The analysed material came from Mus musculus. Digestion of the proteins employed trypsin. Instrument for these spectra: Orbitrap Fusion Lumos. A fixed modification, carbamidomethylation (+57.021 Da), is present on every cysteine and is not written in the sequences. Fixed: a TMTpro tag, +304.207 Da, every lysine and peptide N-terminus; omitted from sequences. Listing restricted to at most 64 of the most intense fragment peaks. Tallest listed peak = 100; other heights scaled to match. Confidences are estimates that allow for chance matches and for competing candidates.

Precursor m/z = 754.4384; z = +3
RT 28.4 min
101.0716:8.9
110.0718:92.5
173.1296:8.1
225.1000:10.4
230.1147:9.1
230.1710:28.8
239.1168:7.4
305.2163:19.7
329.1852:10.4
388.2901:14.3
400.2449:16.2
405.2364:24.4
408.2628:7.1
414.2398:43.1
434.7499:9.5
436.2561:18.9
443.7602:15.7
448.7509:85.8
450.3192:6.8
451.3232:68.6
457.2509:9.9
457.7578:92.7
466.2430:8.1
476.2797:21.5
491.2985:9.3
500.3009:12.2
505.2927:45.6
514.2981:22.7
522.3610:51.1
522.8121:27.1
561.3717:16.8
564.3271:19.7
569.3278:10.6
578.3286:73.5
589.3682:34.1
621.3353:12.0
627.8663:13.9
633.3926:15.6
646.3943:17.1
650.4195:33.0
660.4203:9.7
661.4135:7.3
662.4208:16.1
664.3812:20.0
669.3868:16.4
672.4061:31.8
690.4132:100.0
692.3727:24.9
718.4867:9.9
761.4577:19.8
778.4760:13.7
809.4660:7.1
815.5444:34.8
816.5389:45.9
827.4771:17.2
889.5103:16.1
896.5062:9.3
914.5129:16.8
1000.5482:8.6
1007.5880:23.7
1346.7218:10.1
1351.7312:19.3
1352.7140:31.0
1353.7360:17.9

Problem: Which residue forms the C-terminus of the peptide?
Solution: Lysine [K].

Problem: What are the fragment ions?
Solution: 451.3232 y1 +K, 522.3610 y2 +A, 650.4195 y3 +Q, 778.4760 y4 +Q, 1007.5880 y6 +TQ, 476.2797 b2 +GN, 589.3682 b3 +L, 690.4132 b4 +T, 827.4771 b5 +H, 414.2398 b5^2+, 914.5129 b6 +S, 457.7578 b6^2+, 514.2981 b7^2+ +L, 578.3286 b8^2+ +Q, 627.8663 b9^2+ +V, 633.3926 y3-NH3, 761.4577 y4-NH3, 889.5103 y5-NH3, 672.4061 b4-H2O, 809.4660 b5-H2O, 405.2364 b5-H2O^2+, 896.5062 b6-H2O, 448.7509 b6-H2O^2+, 505.2927 b7-H2O^2+, 569.3278 b8-H2O^2+, 669.3868 b10-H2O^2+, 561.3717 a3, 662.4208 a4, 225.1000 internal-HS, 230.1147 internal-TQ, 239.1168 internal-TH, 329.1852 internal-NLT, 466.2430 internal-NLTH, 101.0716 immonium Q, 110.0718 immonium H, 305.2163 whole tag

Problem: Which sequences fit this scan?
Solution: {"GNLTHSLQVTQQQAK": "99%"}

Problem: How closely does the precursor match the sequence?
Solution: Computed m/z 754.4334, giving +6.6 ppm error.

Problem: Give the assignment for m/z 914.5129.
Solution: m/z 914.5129 = b6; the first 6 residues (GNLTHS), charge 1+.

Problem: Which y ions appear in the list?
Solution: y1, y2, y3, y4 and y6.

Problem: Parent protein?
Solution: Rootletin (Crocc, Q8CJ40), residues 607 to 621.